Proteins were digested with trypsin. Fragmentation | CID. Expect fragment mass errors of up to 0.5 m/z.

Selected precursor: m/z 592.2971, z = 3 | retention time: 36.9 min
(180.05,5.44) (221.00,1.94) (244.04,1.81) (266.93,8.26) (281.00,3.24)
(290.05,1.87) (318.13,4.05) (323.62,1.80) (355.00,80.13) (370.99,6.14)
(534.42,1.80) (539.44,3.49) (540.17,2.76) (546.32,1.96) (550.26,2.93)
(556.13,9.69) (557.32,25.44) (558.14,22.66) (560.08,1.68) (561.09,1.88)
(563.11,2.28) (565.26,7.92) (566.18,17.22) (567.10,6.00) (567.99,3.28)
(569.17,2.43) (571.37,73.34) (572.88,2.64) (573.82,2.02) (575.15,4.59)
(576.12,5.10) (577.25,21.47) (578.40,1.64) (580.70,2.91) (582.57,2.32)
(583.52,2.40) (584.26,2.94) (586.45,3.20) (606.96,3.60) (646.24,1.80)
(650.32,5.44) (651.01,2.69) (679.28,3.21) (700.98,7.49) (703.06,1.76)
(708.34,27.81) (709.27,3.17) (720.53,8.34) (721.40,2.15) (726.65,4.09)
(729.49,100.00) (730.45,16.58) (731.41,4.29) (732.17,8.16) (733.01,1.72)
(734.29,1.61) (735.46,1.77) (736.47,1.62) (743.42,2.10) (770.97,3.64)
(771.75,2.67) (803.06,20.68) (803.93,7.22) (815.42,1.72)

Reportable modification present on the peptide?
Yes; carbamidomethylation on the N-terminus and oxidation on M2.

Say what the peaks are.
b2+ 318.13, b10-H2O++ 556.13, b5+ 563.11, y10++ 606.96, y11++ 650.32, y12++ 700.98, y13-H2O++ 720.53, y13++ 729.49, y14++ 803.06

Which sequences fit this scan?
(+57.02)-IM(+15.99)GTSPLQIDRAEDR
Chance of being right: 0.85
Alternatives: something unlisted (confidence 0.15)

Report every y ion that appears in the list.
y10, y11, y12, y13 and y14.

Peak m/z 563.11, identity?
The m/z 563.11 peak is b5+, meaning the first 5 residues (IMGTS), charge 1+.

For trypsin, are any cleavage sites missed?
1; cleavage was missed after R11.

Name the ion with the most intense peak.
The peak at m/z 729.49 is the ion y13++, which here means the last 13 residues (GTSPLQIDRAEDR), charge 2+.